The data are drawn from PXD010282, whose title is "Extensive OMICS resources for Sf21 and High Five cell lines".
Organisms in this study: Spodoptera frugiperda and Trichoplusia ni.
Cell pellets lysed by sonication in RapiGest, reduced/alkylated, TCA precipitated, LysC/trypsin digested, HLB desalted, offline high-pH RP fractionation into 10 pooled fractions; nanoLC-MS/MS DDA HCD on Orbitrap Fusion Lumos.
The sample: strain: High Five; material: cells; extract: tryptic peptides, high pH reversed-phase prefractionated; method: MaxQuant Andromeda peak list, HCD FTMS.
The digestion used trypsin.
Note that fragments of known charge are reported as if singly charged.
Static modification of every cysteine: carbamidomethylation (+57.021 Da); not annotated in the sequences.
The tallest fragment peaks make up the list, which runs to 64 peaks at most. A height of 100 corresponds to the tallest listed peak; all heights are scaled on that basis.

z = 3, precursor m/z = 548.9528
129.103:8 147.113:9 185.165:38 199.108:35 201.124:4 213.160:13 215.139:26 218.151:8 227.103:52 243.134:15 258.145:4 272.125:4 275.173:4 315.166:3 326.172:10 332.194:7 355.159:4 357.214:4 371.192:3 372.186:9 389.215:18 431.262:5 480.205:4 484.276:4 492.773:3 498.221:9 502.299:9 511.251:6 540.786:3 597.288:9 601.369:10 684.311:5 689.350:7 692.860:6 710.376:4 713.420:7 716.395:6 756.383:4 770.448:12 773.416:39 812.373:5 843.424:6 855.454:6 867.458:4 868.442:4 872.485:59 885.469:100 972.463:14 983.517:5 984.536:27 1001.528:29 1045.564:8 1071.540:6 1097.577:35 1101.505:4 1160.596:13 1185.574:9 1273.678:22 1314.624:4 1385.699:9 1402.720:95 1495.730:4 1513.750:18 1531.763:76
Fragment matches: 1402.720 [y12]; 1531.763 [y13]; 215.139 [a2]; 1273.678 [y11]; 1513.750 [y13-H2O]; 243.134 [b2]; 1160.596 [y10]; 147.113 [y1]; 1385.699 [y12-NH3]; 129.103 [y1-H2O]; 218.151 [y2]; 1045.564 [y9]; 332.194 [y3]; 689.350 [y6]; 692.860 [y12-H2O²⁺]; 431.262 [y4]; 756.383 [b6]; 201.124 [y2-NH3]; 315.166 [y3-NH3]
Peptide matches:
- LEEIDRTVEEVNAK (prob. 99%)
Chemical formula: C69H117N19O27
Theoretical neutral mass: 1643.8366 Da
Precursor error: -0.0 ppm
Explained intensity: 34%
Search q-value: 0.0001
Protein: Transcription factor 25-like isoform X1 (LOC113493960, A0A7E5VHL8)
Location: 99-112
Protein's organism: Trichoplusia ni
Precursor neutral mass: 1643.837 Da
Residues the ladder does not order: T7-V8